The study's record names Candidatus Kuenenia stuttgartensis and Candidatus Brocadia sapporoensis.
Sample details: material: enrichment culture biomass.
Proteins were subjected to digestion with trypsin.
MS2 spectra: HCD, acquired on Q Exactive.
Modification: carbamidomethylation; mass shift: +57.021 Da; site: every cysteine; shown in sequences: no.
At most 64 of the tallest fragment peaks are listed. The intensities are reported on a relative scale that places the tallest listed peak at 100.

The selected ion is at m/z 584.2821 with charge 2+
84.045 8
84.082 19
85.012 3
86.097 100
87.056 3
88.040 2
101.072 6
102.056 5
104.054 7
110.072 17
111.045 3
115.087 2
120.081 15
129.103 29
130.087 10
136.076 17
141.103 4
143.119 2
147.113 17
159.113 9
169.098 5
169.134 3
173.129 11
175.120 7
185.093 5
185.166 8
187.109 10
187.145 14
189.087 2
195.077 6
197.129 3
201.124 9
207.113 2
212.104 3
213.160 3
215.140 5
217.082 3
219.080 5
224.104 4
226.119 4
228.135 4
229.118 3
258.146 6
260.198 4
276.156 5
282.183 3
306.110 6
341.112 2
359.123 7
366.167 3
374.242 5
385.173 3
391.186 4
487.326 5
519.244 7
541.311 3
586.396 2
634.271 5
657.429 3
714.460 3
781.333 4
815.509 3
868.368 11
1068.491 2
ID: VSISFDGADEK (prob. 99%)
Modified residues: none; Monoisotopic mass: 1166.5455 Da; Matched intensity: 62%; Cleavages seen: 9 of 10; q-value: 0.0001; Measured neutral mass: 1166.550 Da
Fragment matches:
84.045 → imm(E-18)
84.082 → imm(K-17)
86.097 → imm(L/I)
88.040 → imm(D)
102.056 → imm(E)
120.081 → imm(F)
129.103 → y1-18
130.087 → y1-17
147.113 → y1
159.113 → a2
169.098 → b2-18
173.129 → SI-28 internal
187.109 → b2
201.124 → SI internal
258.146 → y2-18
276.156 → y2
282.183 → b3-18
359.123 → DGAD internal
391.186 → y3
519.244 → y5
634.271 → y6
781.333 → y7
868.368 → y8
1068.491 → y10